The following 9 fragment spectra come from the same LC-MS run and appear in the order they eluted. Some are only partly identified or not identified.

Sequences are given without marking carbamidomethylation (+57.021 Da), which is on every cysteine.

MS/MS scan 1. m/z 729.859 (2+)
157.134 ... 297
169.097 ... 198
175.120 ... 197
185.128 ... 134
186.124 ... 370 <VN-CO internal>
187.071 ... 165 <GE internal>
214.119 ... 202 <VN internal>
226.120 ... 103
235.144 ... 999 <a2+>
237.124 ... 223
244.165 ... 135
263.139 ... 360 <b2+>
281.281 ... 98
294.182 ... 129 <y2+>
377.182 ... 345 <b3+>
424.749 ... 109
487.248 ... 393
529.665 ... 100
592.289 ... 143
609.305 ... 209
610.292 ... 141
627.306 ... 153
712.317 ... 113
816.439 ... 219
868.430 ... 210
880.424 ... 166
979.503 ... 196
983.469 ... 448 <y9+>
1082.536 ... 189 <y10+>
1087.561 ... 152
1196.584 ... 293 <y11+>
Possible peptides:
1. YVNVDSGETVTFK	fairly high, 90%

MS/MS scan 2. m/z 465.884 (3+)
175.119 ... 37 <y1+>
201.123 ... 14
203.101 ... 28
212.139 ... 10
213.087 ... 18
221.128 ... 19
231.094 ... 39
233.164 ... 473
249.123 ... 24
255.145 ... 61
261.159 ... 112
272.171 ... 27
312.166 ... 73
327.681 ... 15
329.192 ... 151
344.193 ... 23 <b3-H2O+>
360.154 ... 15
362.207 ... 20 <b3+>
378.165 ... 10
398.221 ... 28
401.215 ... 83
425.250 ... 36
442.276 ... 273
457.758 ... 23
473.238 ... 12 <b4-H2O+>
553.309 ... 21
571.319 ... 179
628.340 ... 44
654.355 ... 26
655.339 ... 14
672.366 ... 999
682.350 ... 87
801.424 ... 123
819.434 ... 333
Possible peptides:
1. VYVEDMEHFAR	low, 60%
Looks chimeric with: LFTELGPR (2+, m/z 466.76): b2+ 261.159, y2+ 272.171, y3+ 329.192, y4+ 442.276, y5+ 571.319, y6+ 672.366, y7+ 819.434

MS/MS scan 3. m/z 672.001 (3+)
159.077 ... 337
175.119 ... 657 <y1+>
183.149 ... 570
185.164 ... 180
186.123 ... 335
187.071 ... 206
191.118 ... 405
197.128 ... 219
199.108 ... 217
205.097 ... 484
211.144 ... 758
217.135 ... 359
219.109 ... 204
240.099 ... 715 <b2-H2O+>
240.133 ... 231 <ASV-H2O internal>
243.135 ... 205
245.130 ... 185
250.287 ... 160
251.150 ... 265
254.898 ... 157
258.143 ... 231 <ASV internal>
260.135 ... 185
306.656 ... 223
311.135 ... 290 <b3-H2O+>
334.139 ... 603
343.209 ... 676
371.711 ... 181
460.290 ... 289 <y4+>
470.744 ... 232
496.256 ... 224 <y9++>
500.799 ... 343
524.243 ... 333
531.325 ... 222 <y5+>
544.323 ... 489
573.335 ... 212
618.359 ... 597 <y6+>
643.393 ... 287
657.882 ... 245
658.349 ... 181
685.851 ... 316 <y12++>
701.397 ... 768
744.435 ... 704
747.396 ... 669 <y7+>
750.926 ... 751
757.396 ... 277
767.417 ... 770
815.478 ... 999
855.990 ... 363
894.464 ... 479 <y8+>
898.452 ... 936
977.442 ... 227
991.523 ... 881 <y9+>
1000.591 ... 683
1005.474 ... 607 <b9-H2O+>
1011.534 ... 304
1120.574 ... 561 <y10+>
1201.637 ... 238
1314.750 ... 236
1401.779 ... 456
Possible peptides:
1. EQASDIHIEPFESASVVR	high, 99%

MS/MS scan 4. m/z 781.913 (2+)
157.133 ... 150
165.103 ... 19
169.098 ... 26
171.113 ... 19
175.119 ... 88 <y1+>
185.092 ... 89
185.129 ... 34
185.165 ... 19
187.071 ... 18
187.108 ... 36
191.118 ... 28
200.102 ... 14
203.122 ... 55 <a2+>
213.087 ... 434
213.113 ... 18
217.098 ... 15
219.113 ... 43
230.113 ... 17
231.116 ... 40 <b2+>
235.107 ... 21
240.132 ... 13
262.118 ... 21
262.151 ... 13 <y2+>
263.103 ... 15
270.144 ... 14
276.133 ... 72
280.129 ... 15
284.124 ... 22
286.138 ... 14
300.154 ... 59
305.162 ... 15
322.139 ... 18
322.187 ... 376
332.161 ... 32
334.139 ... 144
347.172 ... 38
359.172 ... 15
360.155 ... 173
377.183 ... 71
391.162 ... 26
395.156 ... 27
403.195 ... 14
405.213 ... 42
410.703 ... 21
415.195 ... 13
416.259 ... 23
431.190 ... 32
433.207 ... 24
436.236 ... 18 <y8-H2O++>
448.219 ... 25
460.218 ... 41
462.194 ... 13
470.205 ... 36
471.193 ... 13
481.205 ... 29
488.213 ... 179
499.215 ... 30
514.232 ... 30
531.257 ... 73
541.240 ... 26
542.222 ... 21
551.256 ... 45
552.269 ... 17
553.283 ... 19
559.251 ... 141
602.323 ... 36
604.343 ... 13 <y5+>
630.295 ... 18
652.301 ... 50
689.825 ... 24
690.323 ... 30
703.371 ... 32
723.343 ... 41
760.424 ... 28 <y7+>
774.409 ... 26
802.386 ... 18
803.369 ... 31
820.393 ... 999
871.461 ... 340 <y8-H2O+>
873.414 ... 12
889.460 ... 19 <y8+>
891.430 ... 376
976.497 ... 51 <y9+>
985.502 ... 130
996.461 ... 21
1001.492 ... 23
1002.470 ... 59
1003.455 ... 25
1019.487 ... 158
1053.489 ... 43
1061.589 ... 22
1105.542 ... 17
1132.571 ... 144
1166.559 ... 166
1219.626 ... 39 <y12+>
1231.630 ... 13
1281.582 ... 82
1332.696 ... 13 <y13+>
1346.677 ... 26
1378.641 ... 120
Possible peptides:
1. MVLGSVSEGVLTQSR	fairly high, 90%
Looks chimeric with: AIPDFQAPATGGDFR (2+, m/z 781.88): b2+ 185.129, y2+ 322.187, y5+ 551.256, y6+ 652.301, y7+ 723.343, y8+ 820.393, y9+ 891.430, y10+ 1019.487, y11+ 1166.559, y12+ 1281.582, y13+ 1378.641

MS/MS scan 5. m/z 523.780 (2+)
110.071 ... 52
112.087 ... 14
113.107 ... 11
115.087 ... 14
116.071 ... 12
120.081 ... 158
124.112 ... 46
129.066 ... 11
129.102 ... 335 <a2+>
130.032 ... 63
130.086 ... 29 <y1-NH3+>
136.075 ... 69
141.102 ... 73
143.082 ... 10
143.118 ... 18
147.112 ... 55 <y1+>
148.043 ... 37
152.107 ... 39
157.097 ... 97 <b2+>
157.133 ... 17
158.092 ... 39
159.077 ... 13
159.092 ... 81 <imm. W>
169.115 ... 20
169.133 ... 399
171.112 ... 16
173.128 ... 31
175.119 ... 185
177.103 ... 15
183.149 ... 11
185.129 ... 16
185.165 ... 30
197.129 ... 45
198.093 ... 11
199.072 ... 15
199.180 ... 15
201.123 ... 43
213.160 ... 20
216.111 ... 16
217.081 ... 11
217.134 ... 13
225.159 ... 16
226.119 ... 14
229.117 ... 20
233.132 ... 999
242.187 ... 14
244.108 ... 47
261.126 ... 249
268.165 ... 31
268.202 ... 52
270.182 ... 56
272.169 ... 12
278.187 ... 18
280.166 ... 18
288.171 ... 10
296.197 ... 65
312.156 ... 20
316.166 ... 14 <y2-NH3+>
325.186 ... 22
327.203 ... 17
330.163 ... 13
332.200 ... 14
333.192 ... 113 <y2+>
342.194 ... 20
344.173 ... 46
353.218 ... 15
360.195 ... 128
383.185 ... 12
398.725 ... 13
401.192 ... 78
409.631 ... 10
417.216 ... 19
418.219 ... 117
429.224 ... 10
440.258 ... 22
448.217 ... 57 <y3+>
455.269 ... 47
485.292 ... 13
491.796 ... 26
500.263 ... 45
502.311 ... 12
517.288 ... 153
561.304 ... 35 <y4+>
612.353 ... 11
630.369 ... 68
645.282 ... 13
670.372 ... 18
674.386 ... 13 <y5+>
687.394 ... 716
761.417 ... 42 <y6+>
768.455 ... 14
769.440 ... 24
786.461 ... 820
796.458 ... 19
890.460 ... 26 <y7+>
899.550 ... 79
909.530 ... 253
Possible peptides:
1. GVESLIDWK	fairly high, 90%
Looks chimeric with: M[Oxidation]IVGLVGWR (2+, m/z 523.79): y1+ 175.119, b2+ 261.126, b3+ 360.195, b4+ 417.216, y3+ 418.219, y4+ 517.288, y5+ 630.369, y6+ 687.394, y7+ 786.461, y8+ 899.550

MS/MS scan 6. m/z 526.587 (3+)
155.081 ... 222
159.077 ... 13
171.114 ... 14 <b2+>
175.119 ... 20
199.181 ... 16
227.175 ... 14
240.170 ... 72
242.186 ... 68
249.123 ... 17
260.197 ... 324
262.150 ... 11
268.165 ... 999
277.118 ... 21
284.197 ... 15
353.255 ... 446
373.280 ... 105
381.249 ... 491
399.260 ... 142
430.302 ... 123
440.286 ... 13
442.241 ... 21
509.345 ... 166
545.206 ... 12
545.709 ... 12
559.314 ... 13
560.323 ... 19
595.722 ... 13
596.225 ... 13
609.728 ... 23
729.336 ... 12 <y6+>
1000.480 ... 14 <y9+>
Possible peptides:
1. GLFEMSALNAMHEK	low, 60%

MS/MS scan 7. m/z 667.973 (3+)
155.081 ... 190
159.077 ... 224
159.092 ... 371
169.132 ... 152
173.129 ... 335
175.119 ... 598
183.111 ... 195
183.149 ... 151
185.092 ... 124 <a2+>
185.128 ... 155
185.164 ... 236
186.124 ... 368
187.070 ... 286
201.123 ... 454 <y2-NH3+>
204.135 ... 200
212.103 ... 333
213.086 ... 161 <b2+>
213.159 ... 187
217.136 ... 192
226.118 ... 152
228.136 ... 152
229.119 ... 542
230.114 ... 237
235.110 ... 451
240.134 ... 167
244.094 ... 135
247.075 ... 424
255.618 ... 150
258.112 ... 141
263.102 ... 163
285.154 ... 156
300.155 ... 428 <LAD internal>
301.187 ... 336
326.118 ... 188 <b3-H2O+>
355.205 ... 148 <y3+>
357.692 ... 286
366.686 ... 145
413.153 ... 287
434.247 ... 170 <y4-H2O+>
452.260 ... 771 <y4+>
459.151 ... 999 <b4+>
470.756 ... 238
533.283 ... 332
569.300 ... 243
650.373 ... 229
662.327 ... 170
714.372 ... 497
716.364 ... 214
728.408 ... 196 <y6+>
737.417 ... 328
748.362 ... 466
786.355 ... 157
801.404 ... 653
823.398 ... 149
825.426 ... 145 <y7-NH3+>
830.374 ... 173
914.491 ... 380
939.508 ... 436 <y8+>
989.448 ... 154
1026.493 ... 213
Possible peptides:
1. [Gln->pyro-Glu]-QTMDMLADSSPNYLPHAK	fairly high, 90%

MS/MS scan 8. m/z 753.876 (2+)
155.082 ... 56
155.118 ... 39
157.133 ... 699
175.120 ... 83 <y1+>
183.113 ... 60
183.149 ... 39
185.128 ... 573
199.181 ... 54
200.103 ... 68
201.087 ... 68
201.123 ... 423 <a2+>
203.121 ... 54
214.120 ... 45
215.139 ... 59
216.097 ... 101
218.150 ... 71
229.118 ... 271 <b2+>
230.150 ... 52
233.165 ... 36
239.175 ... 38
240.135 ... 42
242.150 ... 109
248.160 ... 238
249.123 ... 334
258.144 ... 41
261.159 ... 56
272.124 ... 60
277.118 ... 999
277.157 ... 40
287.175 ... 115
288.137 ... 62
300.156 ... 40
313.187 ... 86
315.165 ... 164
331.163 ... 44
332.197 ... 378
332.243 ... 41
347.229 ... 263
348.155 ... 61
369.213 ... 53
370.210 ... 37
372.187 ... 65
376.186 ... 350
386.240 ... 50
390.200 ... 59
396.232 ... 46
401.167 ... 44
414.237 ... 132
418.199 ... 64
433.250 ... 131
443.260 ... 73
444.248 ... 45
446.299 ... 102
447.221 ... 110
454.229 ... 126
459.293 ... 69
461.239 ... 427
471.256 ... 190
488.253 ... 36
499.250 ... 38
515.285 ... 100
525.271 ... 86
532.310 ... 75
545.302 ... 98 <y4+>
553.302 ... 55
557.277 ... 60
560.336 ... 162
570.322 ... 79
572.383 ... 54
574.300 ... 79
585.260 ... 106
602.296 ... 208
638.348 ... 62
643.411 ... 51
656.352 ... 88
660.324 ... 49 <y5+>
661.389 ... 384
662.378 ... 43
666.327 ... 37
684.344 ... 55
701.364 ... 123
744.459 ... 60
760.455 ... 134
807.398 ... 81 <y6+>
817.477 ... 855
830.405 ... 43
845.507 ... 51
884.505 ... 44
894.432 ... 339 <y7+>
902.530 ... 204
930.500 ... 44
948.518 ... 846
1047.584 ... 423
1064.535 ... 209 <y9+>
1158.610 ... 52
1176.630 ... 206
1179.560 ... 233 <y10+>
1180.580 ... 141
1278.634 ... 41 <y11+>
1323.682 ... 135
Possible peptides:
1. DLVDGLSFDELQR	fairly high, 90%
Looks chimeric with: AIFEVMGVTNVVTK (2+, m/z 754.41): b2+ 185.128, y2+ 248.160, b3+ 332.197, y3+ 347.229, y4+ 446.299, b4+ 461.239, y5+ 560.336, y6+ 661.389, y7+ 760.455, y8+ 817.477, y9+ 948.518, y10+ 1047.584, y11+ 1176.630

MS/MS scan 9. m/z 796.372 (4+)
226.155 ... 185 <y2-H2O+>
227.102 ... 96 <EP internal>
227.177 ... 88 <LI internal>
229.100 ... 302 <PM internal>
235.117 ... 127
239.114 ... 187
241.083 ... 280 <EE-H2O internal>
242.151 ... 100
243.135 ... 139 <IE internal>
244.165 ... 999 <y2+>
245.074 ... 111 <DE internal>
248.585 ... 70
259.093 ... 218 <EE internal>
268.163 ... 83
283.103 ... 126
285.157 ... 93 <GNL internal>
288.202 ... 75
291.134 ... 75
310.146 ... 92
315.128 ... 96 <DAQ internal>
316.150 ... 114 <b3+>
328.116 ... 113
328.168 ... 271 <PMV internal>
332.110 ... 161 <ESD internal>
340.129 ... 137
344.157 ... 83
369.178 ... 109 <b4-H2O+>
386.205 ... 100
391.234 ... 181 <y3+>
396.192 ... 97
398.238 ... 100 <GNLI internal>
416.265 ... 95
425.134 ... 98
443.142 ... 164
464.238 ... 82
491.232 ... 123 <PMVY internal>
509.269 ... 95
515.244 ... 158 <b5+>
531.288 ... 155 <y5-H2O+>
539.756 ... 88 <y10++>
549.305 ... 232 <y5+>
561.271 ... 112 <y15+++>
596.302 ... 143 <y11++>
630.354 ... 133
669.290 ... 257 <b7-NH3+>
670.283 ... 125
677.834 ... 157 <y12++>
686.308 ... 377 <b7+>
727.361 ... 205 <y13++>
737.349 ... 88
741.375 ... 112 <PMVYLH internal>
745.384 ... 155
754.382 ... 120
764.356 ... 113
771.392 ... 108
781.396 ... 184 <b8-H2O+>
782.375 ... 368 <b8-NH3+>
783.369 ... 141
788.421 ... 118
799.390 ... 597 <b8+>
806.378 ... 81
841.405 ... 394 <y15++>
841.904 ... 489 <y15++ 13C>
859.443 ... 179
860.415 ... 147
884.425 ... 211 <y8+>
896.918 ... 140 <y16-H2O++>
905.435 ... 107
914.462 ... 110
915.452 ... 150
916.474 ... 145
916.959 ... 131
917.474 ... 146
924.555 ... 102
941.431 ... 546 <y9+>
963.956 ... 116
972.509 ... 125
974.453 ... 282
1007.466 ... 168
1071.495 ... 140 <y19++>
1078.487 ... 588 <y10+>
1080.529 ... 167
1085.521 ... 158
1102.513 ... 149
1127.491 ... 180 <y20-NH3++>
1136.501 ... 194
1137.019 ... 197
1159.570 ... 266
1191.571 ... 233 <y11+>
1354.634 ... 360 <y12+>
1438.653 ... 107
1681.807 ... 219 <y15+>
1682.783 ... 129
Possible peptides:
1. LSDAQGNLIEESDEPMVYLHGGYDGTFPK	high, 99%

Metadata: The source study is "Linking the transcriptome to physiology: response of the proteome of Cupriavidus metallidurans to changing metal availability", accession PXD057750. Biological source: Cupriavidus metallidurans CH34. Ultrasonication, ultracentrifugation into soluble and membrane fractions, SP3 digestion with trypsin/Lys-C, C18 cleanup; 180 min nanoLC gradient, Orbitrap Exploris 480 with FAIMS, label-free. Sample details: medium: Tris-buffered mineral salt medium with sodium gluconate. Proteolytic enzyme: trypsin. The spectra come from Orbitrap Exploris 480, and fragmentation was by HCD.